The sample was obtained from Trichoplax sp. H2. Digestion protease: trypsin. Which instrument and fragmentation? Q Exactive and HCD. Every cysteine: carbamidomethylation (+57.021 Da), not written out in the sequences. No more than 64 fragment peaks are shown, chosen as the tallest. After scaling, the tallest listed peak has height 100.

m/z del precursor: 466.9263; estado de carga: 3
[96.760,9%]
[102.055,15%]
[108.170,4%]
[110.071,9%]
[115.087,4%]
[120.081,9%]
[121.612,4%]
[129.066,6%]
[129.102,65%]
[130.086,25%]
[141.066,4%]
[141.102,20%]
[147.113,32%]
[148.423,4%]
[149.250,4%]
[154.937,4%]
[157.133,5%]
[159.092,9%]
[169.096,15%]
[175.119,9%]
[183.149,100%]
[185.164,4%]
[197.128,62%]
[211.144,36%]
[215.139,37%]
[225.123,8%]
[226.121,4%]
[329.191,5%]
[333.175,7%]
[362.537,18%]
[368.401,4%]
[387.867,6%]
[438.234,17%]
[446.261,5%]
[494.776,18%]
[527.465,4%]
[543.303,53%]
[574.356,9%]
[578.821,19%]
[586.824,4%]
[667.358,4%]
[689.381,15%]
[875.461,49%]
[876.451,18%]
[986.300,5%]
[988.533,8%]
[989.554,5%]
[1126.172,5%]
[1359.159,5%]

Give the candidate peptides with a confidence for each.
ELAPIWDKLGEK [very high, 99%]

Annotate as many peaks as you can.
102.055 is a(1); 129.102 is y(1)-H2O; 130.086 is y(1)-NH3; 141.102 is AP-CO internal; 147.113 is y(1); 159.092 is Imm-W; 169.096 is AP internal; 183.149 is PI-CO internal; 211.144 is PI internal; 215.139 is a(2); 225.123 is b(2)-H2O; 333.175 is y(3); 362.537 is y(9)+++; 438.234 is y(7)++; 446.261 is y(4); 494.776 is y(8)++; 543.303 is y(9)++; 574.356 is y(5); 578.821 is y(10)++; 689.381 is y(6); 875.461 is y(7)